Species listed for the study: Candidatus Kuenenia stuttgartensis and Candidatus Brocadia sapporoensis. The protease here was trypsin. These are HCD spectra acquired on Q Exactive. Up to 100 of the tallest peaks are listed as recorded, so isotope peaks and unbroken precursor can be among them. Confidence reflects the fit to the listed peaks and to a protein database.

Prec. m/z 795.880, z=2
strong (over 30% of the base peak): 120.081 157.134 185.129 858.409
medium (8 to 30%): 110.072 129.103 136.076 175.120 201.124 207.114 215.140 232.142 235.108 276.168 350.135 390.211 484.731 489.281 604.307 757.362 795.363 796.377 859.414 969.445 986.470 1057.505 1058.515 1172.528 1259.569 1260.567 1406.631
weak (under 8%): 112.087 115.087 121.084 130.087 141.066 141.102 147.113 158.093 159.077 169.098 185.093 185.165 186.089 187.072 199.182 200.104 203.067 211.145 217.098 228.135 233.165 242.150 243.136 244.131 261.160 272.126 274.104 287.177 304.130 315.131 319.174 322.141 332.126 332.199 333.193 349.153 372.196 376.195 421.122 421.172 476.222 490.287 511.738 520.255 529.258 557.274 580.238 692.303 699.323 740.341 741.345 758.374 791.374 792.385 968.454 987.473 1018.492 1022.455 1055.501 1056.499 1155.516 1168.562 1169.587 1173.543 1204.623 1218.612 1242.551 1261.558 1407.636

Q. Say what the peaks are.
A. 110.072 -> imm. H, 112.087 -> imm. R-NH3, 120.081 -> imm. F, 121.084 -> imm. F iso1, 141.066 -> internal GT-H2O, 157.134 -> a2, 158.093 -> y1-NH3, 159.077 -> internal GT, 175.120 -> y1, 185.129 -> b2, 187.072 -> internal DA, 200.104 -> internal AQ, 203.067 -> internal SD, 207.114 -> internal FS-CO, 217.098 -> internal FS-H2O, 232.142 -> y2, 233.165 -> internal LF-CO, 235.108 -> internal FS, 261.160 -> internal LF, 272.126 -> internal DVG, 274.104 -> internal SDA, 315.131 -> internal DAQ, 332.126 -> internal FSD-H2O, 332.199 -> b3, 333.193 -> y3, 350.135 -> internal FSD, 372.196 -> y4-H2O, 390.211 -> y4, 421.172 -> internal FSDA, 484.731 -> y9-H2O^2+, 489.281 -> y5, 490.287 -> y5 iso1, 520.255 -> y10-H2O^2+, 529.258 -> y10^2+, 604.307 -> y6, 740.341 -> y7-NH3, 741.345 -> y7-NH3 iso1, 757.362 -> y7, 858.409 -> y8, 859.414 -> y8 iso1, 968.454 -> y9-H2O, 969.445 -> b9-H2O, 986.470 -> y9, 987.473 -> y9 iso1, 1057.505 -> y10, 1058.515 -> y10 iso1, 1155.516 -> y11-NH3, 1172.528 -> y11, 1242.551 -> y12-NH3, 1259.569 -> y12, 1260.567 -> y12 iso1, 1406.631 -> y13, 1407.636 -> y13 iso1

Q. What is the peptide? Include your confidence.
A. ALFSDAQTH(+15.99)DVGTGR, probability 90%

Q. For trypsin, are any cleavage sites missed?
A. No missed cleavages.

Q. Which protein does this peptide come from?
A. Hydrazine synthase subunit gamma (kuste2860, Q1Q0T3, Kuenenia stuttgartiensis), residues 238 to 252; the same sequence is also encoded elsewhere (other genes: 2).

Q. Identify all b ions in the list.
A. b2 and b3.

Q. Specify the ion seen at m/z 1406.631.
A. m/z 1406.631 corresponds to y13, i.e. the last 13 residues (FSDAQTHDVGTGR), charge 1+.